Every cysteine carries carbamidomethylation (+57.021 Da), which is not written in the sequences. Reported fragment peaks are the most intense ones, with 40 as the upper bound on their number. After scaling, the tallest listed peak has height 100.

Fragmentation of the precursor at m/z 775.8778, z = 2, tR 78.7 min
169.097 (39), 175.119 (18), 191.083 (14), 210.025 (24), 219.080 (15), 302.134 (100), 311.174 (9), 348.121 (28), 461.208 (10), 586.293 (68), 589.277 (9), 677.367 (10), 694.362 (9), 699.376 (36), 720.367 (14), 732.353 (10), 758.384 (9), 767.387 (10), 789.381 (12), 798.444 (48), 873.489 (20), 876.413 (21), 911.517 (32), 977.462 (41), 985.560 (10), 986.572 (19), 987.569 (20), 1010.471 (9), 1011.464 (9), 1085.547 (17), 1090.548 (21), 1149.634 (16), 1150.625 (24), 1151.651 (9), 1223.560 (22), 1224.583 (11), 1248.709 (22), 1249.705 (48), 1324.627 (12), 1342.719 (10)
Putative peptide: SMELLTSSLNEGRN
Reliability: 99%
Mods: none
Precursor mass error: +0.3 ppm
Cleavages seen: 7 of 13
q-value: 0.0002
Neutral mass: 1549.741 Da
Specificity: one end was not made by the enzyme
Assignments:
169.097 39 ?
175.119 18 ?
191.083 14 a2
210.025 24 ?
219.080 15 b2
302.134 100 ?
311.174 9 ?
348.121 28 b3
461.208 10 b4
586.293 68 ?
589.277 9 ?
677.367 10 ?
694.362 9 ?
699.376 36 ?
720.367 14 ?
732.353 10 y13++
758.384 9 ?
767.387 10 ?
789.381 12 y7
798.444 48 ?
873.489 20 ?
876.413 21 y8
911.517 32 ?
977.462 41 y9
985.560 10 ?
986.572 19 ?
987.569 20 ?
1010.471 9 ?
1011.464 9 ?
1085.547 17 ?
1090.548 21 y10
1149.634 16 ?
1150.625 24 ?
1151.651 9 ?
1223.560 22 ?
1224.583 11 ?
1248.709 22 ?
1249.705 48 ?
1324.627 12 ?
1342.719 10 ?

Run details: Source species: Cricetulus griseus. The sample: strain: CHO-K1 (monoclonal antibody producing); material: cells; medium: SFM-II; treatment: 37 °C (no shift). Digestion was done with trypsin. The fragmentation method was HCD, and the measurements were made on Orbitrap Eclipse.